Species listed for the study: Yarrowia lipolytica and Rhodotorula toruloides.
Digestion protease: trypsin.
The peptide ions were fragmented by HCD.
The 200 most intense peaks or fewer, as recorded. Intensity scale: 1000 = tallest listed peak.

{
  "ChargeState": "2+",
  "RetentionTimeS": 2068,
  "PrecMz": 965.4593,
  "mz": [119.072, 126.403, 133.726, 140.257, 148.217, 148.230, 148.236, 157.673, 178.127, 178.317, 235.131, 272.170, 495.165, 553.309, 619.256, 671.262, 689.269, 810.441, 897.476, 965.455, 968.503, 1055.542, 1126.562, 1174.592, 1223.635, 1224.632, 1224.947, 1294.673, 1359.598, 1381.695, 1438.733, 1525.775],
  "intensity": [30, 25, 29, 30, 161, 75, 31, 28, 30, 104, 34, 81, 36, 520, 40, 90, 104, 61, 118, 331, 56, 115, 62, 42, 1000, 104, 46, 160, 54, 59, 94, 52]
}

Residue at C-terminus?
Arginine (R)

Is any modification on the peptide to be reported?
No, none to report.

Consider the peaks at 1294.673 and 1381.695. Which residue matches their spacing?
The separation is 87.022, consistent with serine (S) at residue mass 87.032.

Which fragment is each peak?
- 272.170: y2
- 553.309: y5
- 810.441: y8
- 897.476: y9
- 968.503: y10
- 1055.542: y11
- 1126.562: y12
- 1223.635: y13
- 1294.673: y14
- 1381.695: y15
- 1438.733: y16
- 1525.775: y17
- 689.269: b8-H2O
- 1359.598: b16-H2O
- 965.455: parent²⁺
- 1224.632: y13+i

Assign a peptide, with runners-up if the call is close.
TSESSGSAPASASGSLPPSPR
Confidence: confident, 99%

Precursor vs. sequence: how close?
Compared with the calculated m/z (965.4611), the error amounts to -1.8 ppm.

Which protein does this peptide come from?
Phosphodiesterase (FGENESH: predicted gene_18.17, A0A0K3CSJ4, Rhodotorula toruloides), residues 743 to 763.

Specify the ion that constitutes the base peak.
The peak at m/z 1223.635 is y13: the last 13 residues (PASASGSLPPSPR), charge 1+.

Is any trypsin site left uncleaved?
Count: 0.